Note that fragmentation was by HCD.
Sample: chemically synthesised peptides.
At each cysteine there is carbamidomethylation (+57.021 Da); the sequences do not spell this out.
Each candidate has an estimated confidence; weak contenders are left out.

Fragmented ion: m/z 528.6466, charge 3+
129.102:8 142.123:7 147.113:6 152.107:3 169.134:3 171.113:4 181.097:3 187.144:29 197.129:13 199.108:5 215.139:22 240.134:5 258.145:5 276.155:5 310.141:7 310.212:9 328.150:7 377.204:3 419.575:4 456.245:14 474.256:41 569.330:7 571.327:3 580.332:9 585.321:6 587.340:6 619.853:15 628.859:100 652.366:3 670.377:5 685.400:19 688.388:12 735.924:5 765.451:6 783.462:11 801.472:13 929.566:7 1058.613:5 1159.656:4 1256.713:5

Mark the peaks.
129.10 [y(1)-H2O], 147.11 [y(1)], 171.11 [PT-CO internal], 181.10 [PT-H2O internal], 187.14 [a(2)], 197.13 [b(2)-H2O], 199.11 [PT internal], 215.14 [b(2)], 258.15 [y(2)-H2O], 276.16 [y(2)], 310.14 [PTE-H2O internal], 310.21 [b(3)-H2O], 328.15 [PTE internal], 377.20 [y(3)], 419.58 [y(11)+++], 456.25 [y(4)-H2O], 474.26 [y(4)], 569.33 [y(5)-H2O], 571.33 [y(10)-H2O++], 580.33 [y(10)++], 587.34 [y(5)], 619.85 [y(11)-H2O++], 628.86 [y(11)++], 670.38 [y(6)-H2O], 685.40 [y(12)++], 688.39 [y(6)], 735.92 [y(13)++], 765.45 [b(7)-H2O], 783.46 [b(7)], 801.47 [y(7)], 929.57 [y(8)], 1058.61 [y(9)], 1159.66 [y(10)], 1256.71 [y(11)]

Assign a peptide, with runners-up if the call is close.
LTIPTEKLTIPTEK
Conf.: confident
Other contenders: n/a